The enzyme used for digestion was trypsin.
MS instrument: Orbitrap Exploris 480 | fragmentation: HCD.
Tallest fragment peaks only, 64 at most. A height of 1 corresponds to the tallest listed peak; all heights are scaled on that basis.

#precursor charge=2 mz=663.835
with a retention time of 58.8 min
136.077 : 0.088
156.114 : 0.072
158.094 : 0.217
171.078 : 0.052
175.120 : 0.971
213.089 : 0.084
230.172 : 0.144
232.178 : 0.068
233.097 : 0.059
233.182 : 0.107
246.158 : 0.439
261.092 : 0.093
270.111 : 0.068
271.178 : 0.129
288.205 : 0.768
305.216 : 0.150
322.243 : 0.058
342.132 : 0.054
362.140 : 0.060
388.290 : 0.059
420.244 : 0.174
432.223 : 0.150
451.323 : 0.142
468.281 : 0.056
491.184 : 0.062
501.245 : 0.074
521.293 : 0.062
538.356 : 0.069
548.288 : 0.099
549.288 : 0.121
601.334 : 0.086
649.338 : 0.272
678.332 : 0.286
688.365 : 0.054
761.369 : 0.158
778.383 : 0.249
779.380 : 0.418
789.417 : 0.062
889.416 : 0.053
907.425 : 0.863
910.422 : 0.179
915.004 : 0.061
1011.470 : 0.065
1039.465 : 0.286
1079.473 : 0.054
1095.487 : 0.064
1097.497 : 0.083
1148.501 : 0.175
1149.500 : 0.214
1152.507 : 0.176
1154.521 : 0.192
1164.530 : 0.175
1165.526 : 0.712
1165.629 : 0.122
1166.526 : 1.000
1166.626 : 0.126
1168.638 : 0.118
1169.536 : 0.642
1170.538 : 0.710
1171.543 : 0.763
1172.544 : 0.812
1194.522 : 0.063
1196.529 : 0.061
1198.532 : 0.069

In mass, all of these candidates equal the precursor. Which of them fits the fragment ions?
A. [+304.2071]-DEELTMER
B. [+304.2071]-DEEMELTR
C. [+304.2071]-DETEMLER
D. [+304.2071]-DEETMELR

Candidate D.

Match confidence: very high, 99%
Matched peaks:
158.094  y1-NH3
175.120  y1
271.178  y2-NH3
288.205  y2
305.216  tag ion
362.140  int(ETM)
420.244  b1
491.184  int(EETM)
521.293  a2
548.288  y4
549.288  b2
649.338  y5
678.332  b3
761.369  b4-H2O
778.383  y6
779.380  b4
889.416  y7-H2O
907.425  y7
910.422  b5
1011.470  a6
1039.465  b6